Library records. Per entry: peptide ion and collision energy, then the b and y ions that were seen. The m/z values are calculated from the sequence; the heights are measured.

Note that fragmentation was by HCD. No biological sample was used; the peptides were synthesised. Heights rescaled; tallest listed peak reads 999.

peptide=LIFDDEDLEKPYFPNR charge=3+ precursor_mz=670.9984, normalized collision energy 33
175.119 103 <y1>
227.175 323 <b2>
289.162 13 <y2>
386.215 289 <y3>
397.203 33 <y6++>
461.251 49 <y7++>
525.772 13 <y8++>
533.283 114 <y4>
582.314 45 <y9++>
604.298 19 <b5>
639.828 52 <y10++>
696.346 63 <y5>
704.349 67 <y11++>
761.862 132 <y12++>
793.399 999 <y6>
819.376 158 <y13++>
892.910 530 <y14++>
921.494 227 <y7>
949.452 48 <y15++>
1050.537 139 <y8>
1163.621 51 <y9>
1278.648 48 <y10>

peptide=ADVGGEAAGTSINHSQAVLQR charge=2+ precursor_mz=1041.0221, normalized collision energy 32
175.119 480 <y1>
416.262 554 <y3>
529.225 249 <b6>
586.367 318 <y5>
741.395 361 <y14++>
776.913 549 <y15++>
801.458 684 <y7>
898.456 291 <y18++>
938.517 653 <y8>
947.990 741 <y19++>
1052.560 904 <y9>
1252.676 723 <y11>
1410.745 999 <y13>
1481.782 772 <y14>
1566.714 212 <b17>

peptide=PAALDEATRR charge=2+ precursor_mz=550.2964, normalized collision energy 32
169.097 719 <b2>
175.119 999 <y1>
240.134 970 <b3>
316.677 627 <y5++>
331.220 55 <y2>
353.218 178 <b4>
374.191 102 <y6++>
430.733 170 <y7++>
432.268 49 <y3>
466.251 525 <y8++>
468.245 833 <b5>
501.770 629 <y9++>
503.305 250 <y4>
597.288 90 <b6>
632.347 862 <y5>
668.325 60 <b7>
747.374 277 <y6>
860.458 155 <y7>
925.474 499 <b9>
931.496 221 <y8>
1002.533 116 <y9>

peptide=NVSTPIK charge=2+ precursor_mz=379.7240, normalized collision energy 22
147.113 166 <y1>
214.119 108 <b2>
260.197 45 <y2>
301.151 36 <b3>
322.703 135 <y6++>
357.250 184 <y3>
458.297 152 <y4>
545.329 999 <y5>
644.398 184 <y6>